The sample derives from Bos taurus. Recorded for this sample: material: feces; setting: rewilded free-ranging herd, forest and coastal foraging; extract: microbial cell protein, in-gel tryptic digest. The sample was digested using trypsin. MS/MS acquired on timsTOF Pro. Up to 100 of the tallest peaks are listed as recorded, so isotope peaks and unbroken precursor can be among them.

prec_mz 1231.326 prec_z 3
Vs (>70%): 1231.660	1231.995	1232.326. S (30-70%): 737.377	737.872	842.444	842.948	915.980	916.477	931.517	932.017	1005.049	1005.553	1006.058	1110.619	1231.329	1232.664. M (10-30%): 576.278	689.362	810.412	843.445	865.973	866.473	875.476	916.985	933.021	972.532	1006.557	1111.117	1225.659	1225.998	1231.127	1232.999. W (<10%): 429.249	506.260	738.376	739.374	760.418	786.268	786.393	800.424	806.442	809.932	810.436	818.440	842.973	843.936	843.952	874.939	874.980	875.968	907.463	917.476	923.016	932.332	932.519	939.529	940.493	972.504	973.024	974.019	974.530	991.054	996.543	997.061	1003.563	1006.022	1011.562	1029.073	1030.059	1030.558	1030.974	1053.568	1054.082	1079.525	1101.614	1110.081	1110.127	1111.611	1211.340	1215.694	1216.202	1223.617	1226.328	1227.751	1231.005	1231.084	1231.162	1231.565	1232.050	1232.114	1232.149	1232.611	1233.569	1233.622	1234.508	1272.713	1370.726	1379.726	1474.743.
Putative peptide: YLQTLTTIAAEKNSTIIFPLPIDM(ox)LQAIM(ox)GPKQ
ID confidence: 0.90
Molecular formula: C167H275N39O50S2
Calculated monoisotopic mass: 3690.9616 Da
Intensity explained: 61%
Bonds covered: 13 of 32
Protein's organism: Bos taurus
Precursor neutral mass: 3690.956 Da
Assigned peaks: 429.249 y4, 576.278 y5, 689.362 y6, 737.377 y13++, 842.444 y15++, 915.980 y16++, 972.532 y17++, 1029.073 y18++, 1379.726 y25++, 506.260 b4, 1005.553 b9, 818.440 b15++, 874.980 b16++, 931.517 b17++, 1005.049 b18++, 1053.568 b19++, 1110.127 b20++, 1272.713 b23++, 907.463 y16-NH3++, 997.061 y18-CH4SO++, 1370.726 y25-H2O++, 809.932 b15-NH3++, 865.973 b16-H2O++, 923.016 b17-NH3++, 996.543 b18-NH3++, 1101.614 b20-NH3++, 1225.659 p-NH3+++, 1231.329 p+++, 810.436 b15-NH3++ 13C, 842.948 y15++ 13C, 843.445 y15++ 13C2, 843.952 y15++ 13C3, 866.473 b16-H2O++ 13C, 916.477 y16++ 13C, 916.985 y16++ 13C2, 932.017 b17++ 13C, 932.519 b17++ 13C2, 1006.557 b9 13C, 1225.998 p-NH3+++ 13C, 1226.328 p-NH3+++ 13C2, 1231.660 p+++ 13C, 1231.995 p+++ 13C2